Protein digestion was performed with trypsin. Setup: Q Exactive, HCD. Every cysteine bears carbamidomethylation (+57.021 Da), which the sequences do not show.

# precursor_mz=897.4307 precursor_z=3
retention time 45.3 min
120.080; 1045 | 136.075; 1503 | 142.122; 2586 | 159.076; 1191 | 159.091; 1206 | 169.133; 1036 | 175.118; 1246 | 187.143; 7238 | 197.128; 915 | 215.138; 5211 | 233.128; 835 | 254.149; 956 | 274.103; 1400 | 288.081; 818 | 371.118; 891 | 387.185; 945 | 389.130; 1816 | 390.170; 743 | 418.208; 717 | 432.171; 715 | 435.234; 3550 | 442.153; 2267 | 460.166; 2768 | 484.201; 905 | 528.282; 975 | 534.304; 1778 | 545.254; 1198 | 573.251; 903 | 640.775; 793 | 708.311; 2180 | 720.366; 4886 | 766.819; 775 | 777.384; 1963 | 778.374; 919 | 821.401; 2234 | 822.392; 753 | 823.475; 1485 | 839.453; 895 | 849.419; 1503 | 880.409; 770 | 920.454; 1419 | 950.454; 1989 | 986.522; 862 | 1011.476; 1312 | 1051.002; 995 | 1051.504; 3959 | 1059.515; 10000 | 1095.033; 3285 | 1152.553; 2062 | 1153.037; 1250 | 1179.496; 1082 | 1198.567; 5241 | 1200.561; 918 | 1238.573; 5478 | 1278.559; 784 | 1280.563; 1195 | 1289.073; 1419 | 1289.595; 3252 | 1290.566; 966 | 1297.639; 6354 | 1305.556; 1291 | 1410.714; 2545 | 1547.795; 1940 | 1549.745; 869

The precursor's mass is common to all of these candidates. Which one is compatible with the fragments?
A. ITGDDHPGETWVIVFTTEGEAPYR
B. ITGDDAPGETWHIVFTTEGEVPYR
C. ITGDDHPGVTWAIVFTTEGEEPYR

B, which is ITGDDAPGETWHIVFTTEGEVPYR.

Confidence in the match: 99%
What each peak is: {"F immonium": 120.08, "Y immonium": 136.08, "internal TG": 159.08, "W immonium": 159.09, "y1": 175.12, "a2": 187.14, "b2-18": 197.13, "b2": 215.14, "b3-18": 254.15, "internal TGD": 274.10, "internal GDD": 288.08, "b4": 387.19, "internal TGDD": 389.13, "y3-17": 418.21, "y3": 435.23, "b5-18": 484.20, "y4": 534.30, "a6": 545.25, "b6": 573.25, "b12^2": 640.78, "internal PGETWH": 708.31, "y6": 720.37, "y7": 849.42, "y8": 950.45, "y18-17^2": 1051.00, "y9": 1051.50, "y18^2": 1059.52, "y19^2": 1095.03, "y20^2": 1152.55, "y10": 1198.57, "y22^2": 1238.57, "b12": 1280.56, "y23^2": 1289.07, "y11": 1297.64, "y12": 1410.71, "y13": 1547.80}